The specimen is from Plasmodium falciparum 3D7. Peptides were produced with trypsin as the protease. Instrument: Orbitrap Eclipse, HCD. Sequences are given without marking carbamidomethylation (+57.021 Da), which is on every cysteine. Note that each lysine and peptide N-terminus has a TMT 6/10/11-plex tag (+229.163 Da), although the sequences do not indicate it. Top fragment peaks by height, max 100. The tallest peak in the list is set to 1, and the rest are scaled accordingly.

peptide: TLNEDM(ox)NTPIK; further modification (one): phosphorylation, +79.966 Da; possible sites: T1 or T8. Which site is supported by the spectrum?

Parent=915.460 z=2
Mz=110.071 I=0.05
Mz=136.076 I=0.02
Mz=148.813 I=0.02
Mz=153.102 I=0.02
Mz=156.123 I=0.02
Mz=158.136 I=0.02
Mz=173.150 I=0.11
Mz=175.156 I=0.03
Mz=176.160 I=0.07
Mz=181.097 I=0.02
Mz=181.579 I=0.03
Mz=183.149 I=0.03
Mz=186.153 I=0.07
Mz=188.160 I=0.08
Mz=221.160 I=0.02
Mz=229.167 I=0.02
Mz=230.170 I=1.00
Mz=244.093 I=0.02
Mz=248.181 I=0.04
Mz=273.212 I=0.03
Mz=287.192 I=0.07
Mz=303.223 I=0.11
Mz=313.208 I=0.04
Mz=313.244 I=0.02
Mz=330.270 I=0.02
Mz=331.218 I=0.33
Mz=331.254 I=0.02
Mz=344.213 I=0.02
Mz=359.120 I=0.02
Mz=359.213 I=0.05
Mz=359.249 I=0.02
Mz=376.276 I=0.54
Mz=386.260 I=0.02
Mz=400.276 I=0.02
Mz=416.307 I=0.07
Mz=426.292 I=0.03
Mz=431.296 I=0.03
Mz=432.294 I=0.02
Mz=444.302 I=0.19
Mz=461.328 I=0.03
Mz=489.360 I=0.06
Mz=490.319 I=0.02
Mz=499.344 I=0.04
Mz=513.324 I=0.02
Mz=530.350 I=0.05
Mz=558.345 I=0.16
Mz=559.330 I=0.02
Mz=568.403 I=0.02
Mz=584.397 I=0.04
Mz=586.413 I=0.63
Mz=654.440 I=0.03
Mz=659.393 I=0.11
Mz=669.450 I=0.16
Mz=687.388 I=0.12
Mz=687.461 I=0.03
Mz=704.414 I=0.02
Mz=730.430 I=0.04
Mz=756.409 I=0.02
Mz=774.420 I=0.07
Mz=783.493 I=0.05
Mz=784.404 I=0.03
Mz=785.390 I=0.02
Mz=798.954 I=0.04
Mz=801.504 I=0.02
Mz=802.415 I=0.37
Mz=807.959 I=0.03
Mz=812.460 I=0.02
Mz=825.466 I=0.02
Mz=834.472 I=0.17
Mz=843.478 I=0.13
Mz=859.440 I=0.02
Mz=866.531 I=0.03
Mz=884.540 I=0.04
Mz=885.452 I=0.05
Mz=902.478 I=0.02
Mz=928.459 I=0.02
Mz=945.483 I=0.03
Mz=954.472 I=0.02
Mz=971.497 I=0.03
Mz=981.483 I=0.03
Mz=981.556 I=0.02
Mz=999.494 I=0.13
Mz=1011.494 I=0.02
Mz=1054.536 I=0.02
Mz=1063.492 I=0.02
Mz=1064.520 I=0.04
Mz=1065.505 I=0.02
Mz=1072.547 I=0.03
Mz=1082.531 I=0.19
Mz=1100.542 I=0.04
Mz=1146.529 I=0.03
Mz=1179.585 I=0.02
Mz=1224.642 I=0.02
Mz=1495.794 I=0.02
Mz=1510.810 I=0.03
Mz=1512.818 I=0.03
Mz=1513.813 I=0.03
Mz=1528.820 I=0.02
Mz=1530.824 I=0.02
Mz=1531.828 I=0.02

The modified residue is T8: TLNEDM(ox)NT(ph)PIK. Placement on T8 fits b1 at 331.218, b2 at 444.302 and b5 at 802.415; placement on T1 does not.

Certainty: 0.99
Fragment annotation: {"230.170": "cleaved tag", "244.093": "NE internal", "303.223": "a1", "331.218": "b1", "359.120": "NED internal", "359.249": "y1-NH3", "376.276": "y1", "416.307": "a2", "426.292": "b2-H2O", "444.302": "b2", "489.360": "y2", "530.350": "a3", "558.345": "b3", "568.403": "y3-H2O", "586.413": "y3", "659.393": "a4", "669.450": "y4-H3PO4", "687.388": "b4", "774.420": "a5", "783.493": "y5-H3PO4", "784.404": "b5-H2O", "785.390": "b5-NH3", "802.415": "b5", "885.452": "b6-CH4SO", "999.494": "b7-CH4SO", "1063.492": "b7", "1146.529": "b8-H3PO4"}